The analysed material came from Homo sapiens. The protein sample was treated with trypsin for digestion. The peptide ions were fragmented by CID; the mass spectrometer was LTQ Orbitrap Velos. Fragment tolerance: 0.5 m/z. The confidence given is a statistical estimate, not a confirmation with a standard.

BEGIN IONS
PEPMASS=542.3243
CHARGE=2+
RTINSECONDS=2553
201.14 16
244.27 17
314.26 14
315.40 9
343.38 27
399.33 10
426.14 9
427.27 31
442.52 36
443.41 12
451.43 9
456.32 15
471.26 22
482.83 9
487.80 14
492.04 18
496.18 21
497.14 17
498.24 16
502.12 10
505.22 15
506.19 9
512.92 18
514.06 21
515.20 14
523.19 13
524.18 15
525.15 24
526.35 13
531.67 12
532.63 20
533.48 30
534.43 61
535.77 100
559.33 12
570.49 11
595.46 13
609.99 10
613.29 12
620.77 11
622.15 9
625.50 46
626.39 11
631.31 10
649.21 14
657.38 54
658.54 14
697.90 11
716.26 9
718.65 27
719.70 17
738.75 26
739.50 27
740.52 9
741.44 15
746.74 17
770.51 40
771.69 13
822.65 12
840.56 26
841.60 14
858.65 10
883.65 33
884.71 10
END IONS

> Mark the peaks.
244.27 y2, 343.38 y3, 471.26 y4, 570.49 y5, 657.38 y6, 770.51 y7, 883.65 y8, 442.52 y8^2+, 201.14 b2, 314.26 b3, 427.27 b4, 613.29 b6, 741.44 b7, 840.56 b8, 595.46 b6-H2O, 399.33 a4, 533.48 parent-H2O^2+, 658.54 y6 isotope, 771.69 y7 isotope, 841.60 b8 isotope, 884.71 y8 isotope

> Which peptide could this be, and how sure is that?
AEIISVQVPK - almost certain, 99%

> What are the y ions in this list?
y2, y3, y4, y5, y6, y7 and y8.

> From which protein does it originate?
Androgen receptor (AR, P10275), residues 897 to 906.

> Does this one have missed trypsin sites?
No missed sites.